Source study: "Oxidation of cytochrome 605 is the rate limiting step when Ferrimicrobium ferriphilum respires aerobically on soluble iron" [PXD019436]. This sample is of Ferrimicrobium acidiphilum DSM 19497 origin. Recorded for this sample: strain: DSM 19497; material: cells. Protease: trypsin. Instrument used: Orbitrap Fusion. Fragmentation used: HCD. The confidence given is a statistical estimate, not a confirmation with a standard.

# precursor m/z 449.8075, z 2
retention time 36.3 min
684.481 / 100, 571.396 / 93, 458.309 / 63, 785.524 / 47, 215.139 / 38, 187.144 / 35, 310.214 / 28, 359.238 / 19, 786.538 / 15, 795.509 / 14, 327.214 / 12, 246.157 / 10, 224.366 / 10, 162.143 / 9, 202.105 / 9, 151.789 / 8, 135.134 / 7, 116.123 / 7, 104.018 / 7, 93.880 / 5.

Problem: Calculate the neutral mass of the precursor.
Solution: Neutral mass: 897.600 Da; formula: (m/z − 1.00728) × 2.

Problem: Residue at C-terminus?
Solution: R, that is, arginine.

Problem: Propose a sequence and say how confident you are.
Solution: LTILVLAR
Conf.: very high, 99%

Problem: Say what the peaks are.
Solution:
a2: 187.144
b2: 215.139
y2: 246.157
b3-H2O: 310.214
y3: 359.238
y4: 458.309
y5: 571.396
y6: 684.481
y7: 785.524

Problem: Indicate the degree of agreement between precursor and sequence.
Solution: The mass error is -0.8 ppm, as the calculated m/z is 449.8078.

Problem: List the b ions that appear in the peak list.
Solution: b2.

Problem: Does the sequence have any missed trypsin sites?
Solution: None present.